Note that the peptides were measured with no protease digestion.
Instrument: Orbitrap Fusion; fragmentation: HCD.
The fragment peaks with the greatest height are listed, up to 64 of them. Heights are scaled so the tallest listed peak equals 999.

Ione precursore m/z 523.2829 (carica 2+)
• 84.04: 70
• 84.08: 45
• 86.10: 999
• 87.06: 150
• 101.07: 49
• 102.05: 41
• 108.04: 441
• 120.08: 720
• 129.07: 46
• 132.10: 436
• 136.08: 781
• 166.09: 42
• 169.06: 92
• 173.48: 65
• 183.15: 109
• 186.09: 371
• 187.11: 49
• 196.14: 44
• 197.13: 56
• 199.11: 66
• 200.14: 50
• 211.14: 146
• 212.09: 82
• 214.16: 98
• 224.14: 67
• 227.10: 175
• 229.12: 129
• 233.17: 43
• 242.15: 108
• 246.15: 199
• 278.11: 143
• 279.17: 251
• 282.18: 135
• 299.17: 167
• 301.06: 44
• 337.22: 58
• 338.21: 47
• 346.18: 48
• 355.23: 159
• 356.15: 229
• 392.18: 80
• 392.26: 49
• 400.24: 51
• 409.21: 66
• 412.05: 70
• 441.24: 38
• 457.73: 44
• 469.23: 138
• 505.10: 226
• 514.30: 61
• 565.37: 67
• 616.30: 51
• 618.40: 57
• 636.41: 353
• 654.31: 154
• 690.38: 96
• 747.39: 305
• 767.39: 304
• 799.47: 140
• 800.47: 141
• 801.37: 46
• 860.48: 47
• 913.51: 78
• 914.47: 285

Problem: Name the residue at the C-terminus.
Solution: Leucine or isoleucine, L/I.

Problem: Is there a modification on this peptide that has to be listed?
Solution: No modification to report.

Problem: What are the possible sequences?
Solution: GQLPEELFL, probability 0.99

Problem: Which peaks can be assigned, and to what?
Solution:
84.04,immonium E-H2O
86.10,immonium L/I
101.07,immonium Q
102.05,immonium E
120.08,immonium F
132.10,y1+
169.06,b2-NH3+
183.15,int(LP-CO)
186.09,b2+
199.11,int(PE-CO)
211.14,int(LP)
227.10,int(PE)
279.17,y2+
299.17,b3+
356.15,int(PEE)
392.26,y3+
469.23,int(LPEE)
616.30,int(PEELF)
654.31,b6+
747.39,y6+
767.39,b7+
860.48,y7+
914.47,b8+
Further peaks fit a co-eluting peptide: QLLPLAYNL/2 at m/z 522.81, with b2+ 242.15, y2+ 246.15, b3+ 355.23, y3+ 409.21, b5+ 565.37, b6+ 636.41, y6+ 690.38, b7+ 799.47, b8+ 913.51